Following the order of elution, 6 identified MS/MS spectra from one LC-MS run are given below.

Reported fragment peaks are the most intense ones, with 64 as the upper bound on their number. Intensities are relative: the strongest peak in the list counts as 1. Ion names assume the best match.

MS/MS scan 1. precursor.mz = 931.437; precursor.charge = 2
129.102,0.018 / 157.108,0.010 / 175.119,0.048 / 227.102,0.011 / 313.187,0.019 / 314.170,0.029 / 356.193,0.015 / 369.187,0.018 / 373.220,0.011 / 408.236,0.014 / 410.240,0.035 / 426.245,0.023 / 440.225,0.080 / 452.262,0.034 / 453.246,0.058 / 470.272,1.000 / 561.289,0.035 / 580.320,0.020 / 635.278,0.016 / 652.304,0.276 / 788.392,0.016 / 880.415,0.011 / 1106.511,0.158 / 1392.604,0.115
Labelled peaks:
175.119,y1 +R
373.220,y3 +PT
470.272,y4 +P
561.289,y10 2+
788.392,y14 2+
1392.604,b13
157.108,y1-H2O
356.193,y3-NH3
452.262,y4-H2O
453.246,y4-NH3
227.102,internal-PE
369.187,internal-PDR
440.225,internal-DRPA
652.304,internal-PDRPAD
Leading candidate: GNDPELDPDRPADPPTR (prob. 0.90)
PTMs: none
Molecular formula: C77H120N24O30
Backbone bonds with an ion: 5 of 16
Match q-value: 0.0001
From protein: Hyaluronan/mRNA-binding protein domain-containing protein (AA0117_g3783, A0A177DUY8)
Specificity: one end was not made by the enzyme

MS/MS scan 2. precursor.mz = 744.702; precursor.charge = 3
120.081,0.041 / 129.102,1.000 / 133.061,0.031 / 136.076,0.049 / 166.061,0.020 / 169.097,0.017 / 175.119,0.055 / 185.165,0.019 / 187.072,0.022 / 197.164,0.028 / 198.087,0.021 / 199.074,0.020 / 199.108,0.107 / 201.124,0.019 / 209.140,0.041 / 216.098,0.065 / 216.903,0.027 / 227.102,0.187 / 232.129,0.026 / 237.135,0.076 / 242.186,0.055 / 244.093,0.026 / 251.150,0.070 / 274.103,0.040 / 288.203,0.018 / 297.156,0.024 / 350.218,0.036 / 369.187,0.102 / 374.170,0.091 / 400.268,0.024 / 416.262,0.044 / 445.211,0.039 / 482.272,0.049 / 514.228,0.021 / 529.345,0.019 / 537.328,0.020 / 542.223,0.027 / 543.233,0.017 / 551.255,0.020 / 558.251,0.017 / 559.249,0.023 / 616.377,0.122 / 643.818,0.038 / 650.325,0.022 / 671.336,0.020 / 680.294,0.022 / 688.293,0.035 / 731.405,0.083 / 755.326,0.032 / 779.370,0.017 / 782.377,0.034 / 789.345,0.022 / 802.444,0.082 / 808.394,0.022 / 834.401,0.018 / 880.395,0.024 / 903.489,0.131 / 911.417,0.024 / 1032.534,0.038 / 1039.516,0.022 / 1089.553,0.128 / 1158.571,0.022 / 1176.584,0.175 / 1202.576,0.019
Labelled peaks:
133.061,y1 +N
232.129,y2 +V
369.187,y3 +H
482.272,y4 +I
782.377,y7 +GQD
911.417,y8 +E
1039.516,y9 +K
1202.576,y10 +Y
242.186,b2 +IK
120.081,immonium F
136.076,immonium Y
Leading candidate: IKPEFANETYKEGQDIHVN (prob. 0.90)
PTMs: none
Molecular formula: C99H150N26O33
Backbone bonds with an ion: 9 of 18
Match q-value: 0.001
From protein: 6-phosphogluconate dehydrogenase, decarboxylating (AA0117_g11404, A0A177D5X7)
Specificity: one end was not made by the enzyme

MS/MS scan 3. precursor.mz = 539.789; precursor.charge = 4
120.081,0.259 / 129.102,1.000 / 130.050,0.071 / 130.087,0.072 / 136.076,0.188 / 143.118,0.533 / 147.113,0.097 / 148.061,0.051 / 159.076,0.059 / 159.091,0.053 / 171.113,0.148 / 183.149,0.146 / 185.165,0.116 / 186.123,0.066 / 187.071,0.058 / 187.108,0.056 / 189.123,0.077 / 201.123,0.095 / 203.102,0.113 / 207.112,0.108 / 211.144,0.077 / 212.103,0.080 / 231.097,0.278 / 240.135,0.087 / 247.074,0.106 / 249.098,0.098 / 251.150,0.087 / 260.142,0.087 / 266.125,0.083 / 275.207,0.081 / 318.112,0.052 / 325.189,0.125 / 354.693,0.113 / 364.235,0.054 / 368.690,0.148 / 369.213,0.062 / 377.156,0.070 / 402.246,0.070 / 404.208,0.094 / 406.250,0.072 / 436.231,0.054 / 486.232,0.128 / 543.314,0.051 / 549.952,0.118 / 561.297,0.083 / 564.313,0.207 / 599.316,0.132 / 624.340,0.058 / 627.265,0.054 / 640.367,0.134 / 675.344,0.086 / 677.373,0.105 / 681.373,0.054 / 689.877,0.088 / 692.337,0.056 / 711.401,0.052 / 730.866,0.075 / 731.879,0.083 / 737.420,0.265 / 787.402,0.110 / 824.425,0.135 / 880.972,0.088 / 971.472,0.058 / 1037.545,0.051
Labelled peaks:
147.113,y1 +K
275.207,y2 +K
406.250,y3 +M
564.313,y5 +SA
247.074,b2 +MD
318.112,b3 +A
787.402,b7
1037.545,b9 +IH
624.340,b11 2+ +PL
129.102,y1-H2O
130.087,y1-NH3
675.344,y6-H2O
Leading candidate: MDAEKVLIHPLNTESAMKK with an M+1 precursor (prob. 0.90)
PTMs: none
Molecular formula: C93H159N25O29S2
Backbone bonds with an ion: 9 of 18
From protein: Large ribosomal subunit protein uL23 N-terminal domain-containing protein (AA0117_g4011, A0A177DK79)

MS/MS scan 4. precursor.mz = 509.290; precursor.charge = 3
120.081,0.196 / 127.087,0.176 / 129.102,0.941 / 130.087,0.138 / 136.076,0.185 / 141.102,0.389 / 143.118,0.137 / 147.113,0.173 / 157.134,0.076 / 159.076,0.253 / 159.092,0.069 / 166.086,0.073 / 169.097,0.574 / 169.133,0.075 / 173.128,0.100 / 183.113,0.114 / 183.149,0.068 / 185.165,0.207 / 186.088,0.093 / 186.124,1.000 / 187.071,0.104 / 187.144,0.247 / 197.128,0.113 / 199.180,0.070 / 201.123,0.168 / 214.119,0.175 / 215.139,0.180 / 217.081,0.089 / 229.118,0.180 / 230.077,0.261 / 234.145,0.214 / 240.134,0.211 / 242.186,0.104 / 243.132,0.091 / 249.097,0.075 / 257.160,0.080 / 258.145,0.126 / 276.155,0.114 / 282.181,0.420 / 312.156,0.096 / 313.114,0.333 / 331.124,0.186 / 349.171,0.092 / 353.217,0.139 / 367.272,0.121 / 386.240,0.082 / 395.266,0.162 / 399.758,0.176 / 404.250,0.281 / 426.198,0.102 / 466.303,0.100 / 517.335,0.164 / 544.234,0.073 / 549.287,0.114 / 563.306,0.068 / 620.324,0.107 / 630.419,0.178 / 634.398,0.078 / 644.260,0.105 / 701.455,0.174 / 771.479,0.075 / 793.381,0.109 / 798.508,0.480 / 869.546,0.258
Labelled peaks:
147.113,y1 +K
276.155,y2 +E
404.250,y3 +K
517.335,y4 +I
630.419,y5 +L
701.455,y6 +A
798.508,y7 +P
399.758,y7 2+
869.546,y8 +A
214.119,b2 +NV
544.234,b5 +NDT
129.102,y1-H2O
130.087,y1-NH3
258.145,y2-H2O
386.240,y3-H2O
186.124,a2
240.134,internal-APA
282.181,internal-IAP
313.114,internal-NDT-H2O
331.124,internal-NDT
353.217,internal-IAPA
395.266,internal-PALI
Leading candidate: NVNDTIAPALIKEK (prob. 0.99)
PTMs: none
Molecular formula: C67H116N18O22
Backbone bonds with an ion: 10 of 13
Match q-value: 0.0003
From protein: Enolase (ENO, Q9HDT3)
Specificity: one end was not made by the enzyme

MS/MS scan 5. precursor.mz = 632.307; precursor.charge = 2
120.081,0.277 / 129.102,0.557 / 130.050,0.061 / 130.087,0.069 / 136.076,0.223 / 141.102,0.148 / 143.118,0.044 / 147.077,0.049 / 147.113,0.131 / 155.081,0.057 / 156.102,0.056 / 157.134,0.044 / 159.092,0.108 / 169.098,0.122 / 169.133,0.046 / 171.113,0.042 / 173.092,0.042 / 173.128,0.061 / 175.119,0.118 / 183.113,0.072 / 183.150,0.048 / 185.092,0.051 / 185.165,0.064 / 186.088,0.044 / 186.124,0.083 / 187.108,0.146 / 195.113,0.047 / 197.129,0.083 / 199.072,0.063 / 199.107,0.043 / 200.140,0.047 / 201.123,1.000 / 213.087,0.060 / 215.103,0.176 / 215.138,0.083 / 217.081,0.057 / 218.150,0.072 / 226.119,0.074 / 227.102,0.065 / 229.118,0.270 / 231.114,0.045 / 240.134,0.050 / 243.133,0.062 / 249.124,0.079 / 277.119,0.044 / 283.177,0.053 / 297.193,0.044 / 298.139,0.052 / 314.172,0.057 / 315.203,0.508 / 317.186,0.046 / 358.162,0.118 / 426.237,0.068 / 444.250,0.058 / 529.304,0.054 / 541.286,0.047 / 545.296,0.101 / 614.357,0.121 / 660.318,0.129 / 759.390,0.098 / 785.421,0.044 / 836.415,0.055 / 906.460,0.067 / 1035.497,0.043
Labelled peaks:
147.113,y1 +K
218.150,y2 +A
315.203,y3 +P
444.250,y4 +E
545.296,y5 +T
660.318,y6 +D
759.390,y7 +V
906.460,y8 +F
1035.497,y9 +E
229.118,b2 +DI
358.162,b3 +E
129.102,y1-H2O
130.087,y1-NH3
200.140,y2-H2O
297.193,y3-H2O
426.237,y4-H2O
201.123,a2
141.102,internal-PA-CO
169.098,internal-PA
187.108,internal-VD-CO
199.072,internal-DT-H2O
199.107,internal-EP-CO
215.103,internal-VD
215.138,internal-IE-CO
217.081,internal-DT
227.102,internal-EP
243.133,internal-IE
249.124,internal-EF-CO
277.119,internal-EF
298.139,internal-EPA
120.081,immonium F
Leading candidate: DIEFVDTEPAK (prob. 0.99)
PTMs: none
Molecular formula: C56H86N12O21
Backbone bonds with an ion: 9 of 10
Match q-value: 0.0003
Specificity: one end was not made by the enzyme

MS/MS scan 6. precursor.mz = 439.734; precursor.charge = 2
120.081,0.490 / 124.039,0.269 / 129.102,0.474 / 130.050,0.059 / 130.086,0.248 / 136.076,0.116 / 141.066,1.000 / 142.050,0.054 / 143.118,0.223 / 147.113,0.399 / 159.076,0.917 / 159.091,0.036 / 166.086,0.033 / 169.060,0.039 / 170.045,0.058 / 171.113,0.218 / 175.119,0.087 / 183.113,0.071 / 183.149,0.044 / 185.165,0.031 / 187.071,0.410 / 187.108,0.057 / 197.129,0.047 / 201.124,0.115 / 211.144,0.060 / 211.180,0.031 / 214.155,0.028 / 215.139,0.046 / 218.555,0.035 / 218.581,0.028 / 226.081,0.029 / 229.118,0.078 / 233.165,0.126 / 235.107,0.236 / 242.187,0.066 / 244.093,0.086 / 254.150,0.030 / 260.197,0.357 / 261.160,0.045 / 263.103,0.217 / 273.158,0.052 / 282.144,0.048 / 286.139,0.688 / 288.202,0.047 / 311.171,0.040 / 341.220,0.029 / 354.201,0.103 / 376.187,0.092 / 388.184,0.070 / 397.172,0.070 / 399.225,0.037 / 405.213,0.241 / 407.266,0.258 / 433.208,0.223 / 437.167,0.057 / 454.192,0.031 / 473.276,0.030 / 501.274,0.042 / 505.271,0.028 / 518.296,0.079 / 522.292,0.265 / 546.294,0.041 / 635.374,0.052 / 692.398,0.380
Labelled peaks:
147.113,y1 +K
260.197,y2 +L
407.266,y3 +F
522.292,y4 +D
635.374,y5 +L
692.398,y6 +G
187.071,b2 +GE
244.093,b3 +G
129.102,y1-H2O
130.086,y1-NH3
242.187,y2-H2O
505.271,y4-NH3
169.060,b2-H2O
226.081,b3-H2O
454.192,b5-H2O
159.076,a2
286.139,internal-GLD
376.187,internal-LDF
433.208,internal-GLDF
120.081,immonium F
Leading candidate: GEGLDFLK (prob. 0.99)
PTMs: none
Molecular formula: C40H63N9O13
Backbone bonds with an ion: 6 of 7
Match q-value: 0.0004
Specificity: one end was not made by the enzyme

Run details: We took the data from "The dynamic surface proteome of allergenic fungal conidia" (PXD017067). Conditions of this sample: organism: Alternaria alternata; material: resting conidia. The peptides come from proteins digested with trypsin. These spectra were measured on Q Exactive.